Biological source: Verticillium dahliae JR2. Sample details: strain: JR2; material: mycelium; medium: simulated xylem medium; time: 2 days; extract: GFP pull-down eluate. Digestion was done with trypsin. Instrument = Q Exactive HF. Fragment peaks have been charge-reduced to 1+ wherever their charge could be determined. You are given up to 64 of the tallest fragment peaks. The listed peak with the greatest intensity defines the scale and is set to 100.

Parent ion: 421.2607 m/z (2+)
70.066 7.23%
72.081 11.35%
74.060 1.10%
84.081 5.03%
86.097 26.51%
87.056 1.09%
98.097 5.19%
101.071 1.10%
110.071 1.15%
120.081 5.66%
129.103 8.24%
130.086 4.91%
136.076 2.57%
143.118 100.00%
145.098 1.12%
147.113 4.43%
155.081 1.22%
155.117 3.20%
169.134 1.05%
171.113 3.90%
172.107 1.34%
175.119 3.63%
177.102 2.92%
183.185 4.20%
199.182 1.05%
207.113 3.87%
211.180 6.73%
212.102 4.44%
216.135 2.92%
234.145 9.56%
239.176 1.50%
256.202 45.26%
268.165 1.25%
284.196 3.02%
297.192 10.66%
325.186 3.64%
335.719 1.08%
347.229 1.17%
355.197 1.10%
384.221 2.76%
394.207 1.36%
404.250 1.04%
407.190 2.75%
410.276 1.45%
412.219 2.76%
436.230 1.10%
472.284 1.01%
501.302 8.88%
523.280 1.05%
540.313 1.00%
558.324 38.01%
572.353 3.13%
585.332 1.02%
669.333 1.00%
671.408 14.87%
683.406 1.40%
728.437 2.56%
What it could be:
1. [Carbamidomethyl]-LLGPGLSK [85%]
Mods: carbamidomethylation on the N-terminus
Molecular formula: C38H68N10O11
Monoisotopic mass: 840.5069 Da
Error: -0.1 ppm
From protein: Ribosomal protein (BJF96_g1783, A0A2J8DSQ3)
Taxon: Verticillium dahliae
Observed mass: 840.507 Da
Marked peaks: 147.113 is y1 +K, 234.145 is y2 +S, 347.229 is y3 +L, 404.250 is y4 +G, 501.302 is y5 +P, 558.324 is y6 +G, 671.408 is y7 +L, 171.113 is b1 +[Carbamidomethyl]-L, 284.196 is b2 +L, 129.103 is y1-H2O, 130.086 is y1-NH3, 216.135 is y2-H2O, 540.313 is y6-H2O, 143.118 is a1, 256.202 is a2, 155.081 is GP internal, 212.102 is GPG internal, 268.165 is LGP internal, 325.186 is LGPG internal, 355.197 is PGLS internal, 70.066 is immonium P, 84.081 is immonium K-NH3, 86.097 is immonium L/I